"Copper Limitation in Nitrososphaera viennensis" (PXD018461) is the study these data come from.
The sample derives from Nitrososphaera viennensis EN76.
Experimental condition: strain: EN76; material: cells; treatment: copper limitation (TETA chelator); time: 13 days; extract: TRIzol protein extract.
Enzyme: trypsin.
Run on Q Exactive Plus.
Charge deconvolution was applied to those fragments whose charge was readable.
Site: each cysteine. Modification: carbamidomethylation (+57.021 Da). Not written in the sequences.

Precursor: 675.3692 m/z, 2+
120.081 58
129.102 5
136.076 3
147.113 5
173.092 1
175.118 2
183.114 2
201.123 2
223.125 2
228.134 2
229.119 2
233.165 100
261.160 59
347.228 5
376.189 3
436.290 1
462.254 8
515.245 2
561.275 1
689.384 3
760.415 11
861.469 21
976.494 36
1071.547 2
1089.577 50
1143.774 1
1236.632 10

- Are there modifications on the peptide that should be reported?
  No, there is none to report.

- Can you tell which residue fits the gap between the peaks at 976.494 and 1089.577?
  The separation is 113.083, consistent with leucine or isoleucine (L/I) at residue mass 113.084.

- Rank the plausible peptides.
  IFLDTANLDSIK
P(correct): 0.99

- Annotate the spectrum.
  * 233.165 = a2
* 261.160 = b2
* 120.081 = F immonium
* 1089.577 = y10
* 976.494 = y9
* 861.469 = y8
* 760.415 = y7
* 1236.632 = y11
* 462.254 = y4
* 147.113 = y1
* 129.102 = y1-H2O
* 347.228 = y3
* 689.384 = y6
* 376.189 = internal-FLD
* 229.119 = internal-LD
* 183.114 = internal-SI-H2O
* 201.123 = internal-SI
* 228.134 = internal-NL
* 173.092 = internal-TA

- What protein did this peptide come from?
  Probable transaldolase (tal, A0A060HKM8), residues 3 to 14.

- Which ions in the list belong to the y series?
  y1, y3, y4, y6, y7, y8, y9, y10 and y11.

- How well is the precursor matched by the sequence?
  A theoretical m/z of 675.3692 puts the error at 0.0 ppm.

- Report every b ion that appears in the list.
  b2.